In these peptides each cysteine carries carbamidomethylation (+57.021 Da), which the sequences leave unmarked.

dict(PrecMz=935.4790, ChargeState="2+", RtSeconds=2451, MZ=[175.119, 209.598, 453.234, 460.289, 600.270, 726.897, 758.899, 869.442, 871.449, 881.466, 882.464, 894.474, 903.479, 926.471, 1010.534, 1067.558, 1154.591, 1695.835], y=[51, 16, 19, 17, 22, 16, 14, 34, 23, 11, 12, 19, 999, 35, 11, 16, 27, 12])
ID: [Gln->pyro-Glu]-QLEVM[Oxidation]VSGPGAGRETAIR
Posterior probability: 90%
Calculated mass: 1868.9414 Da; Mass error: +1.1 ppm; Cleavages seen: 5 of 17; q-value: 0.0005; Organism: Synechocystis sp.; Order not shown by the fragments: Q1-E3, V6-E14, T15-I17
Fragment assignments: 175.119: y(1), 453.234: b(4), 460.289: y(4), 600.270: b(5), 726.897: y(15)-CH4SO++, 758.899: y(15)++, 871.449: y(17)-NH3++, 903.479: precursor-CH4SO++, 926.471: precursor-H2O++, 1010.534: y(10)-NH3, 1067.558: y(11)-NH3, 1154.591: y(12)-NH3, 1695.835: b(17)

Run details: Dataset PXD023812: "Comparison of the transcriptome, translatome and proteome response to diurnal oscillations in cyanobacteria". The sample is from Synechocystis sp. PCC 6803 substr. GT-I. Sample conditions: strain: PCC 6803 substrain GT-I; material: cells; medium: BG-11; setting: turbidostat photobioreactor, artificial day-night light regime, 7% CO2. Proteins were subjected to digestion with trypsin. Data were collected with HCD fragmentation on Q Exactive HF.